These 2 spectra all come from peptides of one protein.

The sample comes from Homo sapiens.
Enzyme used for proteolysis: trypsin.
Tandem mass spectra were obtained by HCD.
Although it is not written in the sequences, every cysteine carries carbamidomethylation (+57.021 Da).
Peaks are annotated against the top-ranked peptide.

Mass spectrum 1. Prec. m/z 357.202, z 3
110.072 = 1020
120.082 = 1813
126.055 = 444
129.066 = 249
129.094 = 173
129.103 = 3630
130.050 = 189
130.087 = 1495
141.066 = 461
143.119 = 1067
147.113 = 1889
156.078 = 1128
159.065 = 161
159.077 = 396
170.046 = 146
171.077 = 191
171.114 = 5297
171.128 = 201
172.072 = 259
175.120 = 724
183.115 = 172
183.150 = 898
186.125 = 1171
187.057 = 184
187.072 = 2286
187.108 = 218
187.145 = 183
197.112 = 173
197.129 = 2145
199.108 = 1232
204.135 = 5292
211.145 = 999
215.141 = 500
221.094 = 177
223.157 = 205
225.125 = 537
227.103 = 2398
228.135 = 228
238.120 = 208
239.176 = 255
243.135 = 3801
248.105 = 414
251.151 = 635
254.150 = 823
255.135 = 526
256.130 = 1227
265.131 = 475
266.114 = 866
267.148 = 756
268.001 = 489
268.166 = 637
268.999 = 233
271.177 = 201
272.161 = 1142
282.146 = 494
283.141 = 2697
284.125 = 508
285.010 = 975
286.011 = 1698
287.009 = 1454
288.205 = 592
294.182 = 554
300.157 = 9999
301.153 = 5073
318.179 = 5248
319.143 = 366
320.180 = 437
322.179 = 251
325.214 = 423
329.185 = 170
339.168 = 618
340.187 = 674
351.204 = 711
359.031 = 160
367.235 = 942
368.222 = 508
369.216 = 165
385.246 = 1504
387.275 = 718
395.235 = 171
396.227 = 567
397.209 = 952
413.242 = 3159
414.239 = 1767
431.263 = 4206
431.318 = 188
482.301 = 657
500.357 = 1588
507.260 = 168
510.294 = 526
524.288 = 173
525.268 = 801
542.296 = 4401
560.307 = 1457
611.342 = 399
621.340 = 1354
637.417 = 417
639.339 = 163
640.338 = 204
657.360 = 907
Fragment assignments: 129.10 y1-18, 130.09 y1-17, 143.12 a2, 147.11 y1, 159.08 int(GE-28), 171.11 b2, 172.07 int(NG), 183.15 int(LP-28), 186.13 y2-18, 187.07 int(GE), 187.11 y2-17, 199.11 int(PE-28), 204.14 y2, 211.15 int(LP), 215.14 int(EL-28), 225.13 int(EL-18), 227.10 int(PE), 228.14 int(IN), 243.14 int(EL), 272.16 a3, 282.15 b3-18, 300.16 b3, 301.15 y3-17, 318.18 y3, 320.18 y6-18(2+), 322.18 int(ELP-18), 329.19 y6(2+), 340.19 int(ELP), 385.25 a4, 395.24 b4-18, 397.21 int(GELP), 413.24 b4, 414.24 y4-17, 431.26 y4, 482.30 a5, 510.29 b5, 542.30 y5-18, 560.31 y5, 611.34 a6, 639.34 b6, 640.34 y6-17, 657.36 y6
Likeliest peptide: LGELPEINGK
ID confidence: high, 99%

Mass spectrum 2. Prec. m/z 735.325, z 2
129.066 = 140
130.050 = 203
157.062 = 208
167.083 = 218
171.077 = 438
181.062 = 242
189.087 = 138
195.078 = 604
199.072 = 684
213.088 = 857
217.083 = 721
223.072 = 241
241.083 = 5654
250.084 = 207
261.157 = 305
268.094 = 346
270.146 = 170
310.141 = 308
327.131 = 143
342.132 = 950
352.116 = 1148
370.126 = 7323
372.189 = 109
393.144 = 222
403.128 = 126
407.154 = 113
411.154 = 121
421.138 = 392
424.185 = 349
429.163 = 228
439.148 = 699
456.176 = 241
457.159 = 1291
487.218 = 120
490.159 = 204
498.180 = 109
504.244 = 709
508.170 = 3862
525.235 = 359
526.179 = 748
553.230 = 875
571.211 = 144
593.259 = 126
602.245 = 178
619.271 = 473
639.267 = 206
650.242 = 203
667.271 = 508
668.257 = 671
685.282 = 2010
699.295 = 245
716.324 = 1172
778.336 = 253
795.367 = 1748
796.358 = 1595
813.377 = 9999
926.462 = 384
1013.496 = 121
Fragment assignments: 189.09 int(ES-28), 199.07 int(ES-18), 213.09 a2, 217.08 int(ES), 223.07 b2-18, 241.08 b2, 261.16 y2, 310.14 int(PPD), 327.13 int(PDN), 342.13 a3, 352.12 b3-18, 370.13 b3, 372.19 y3-18, 424.19 int(PPDN), 429.16 a4, 439.15 b4-18, 456.18 int(PDNE), 457.16 b4, 487.22 y4-17, 504.24 y4, 526.18 b5-18, 553.23 int(PPDNE), 602.25 y5-17, 619.27 y5, 639.27 b6-18, 667.27 int(PPDNEN), 699.30 y6-17, 716.32 y6, 795.37 y7-18, 796.36 y7-17, 813.38 y7, 926.46 y8, 1013.50 y9
Likeliest peptide: [-17.0265]-QEESSLPPDNENK
ID confidence: high, 99%

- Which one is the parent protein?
  Alpha-globin transcription factor CP2 (TFCP2, Q12800).

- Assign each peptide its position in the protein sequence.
  QEESSLPPDNENK (51-63), LGELPEINGK (105-114).

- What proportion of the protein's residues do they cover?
  23/502 residues (5%).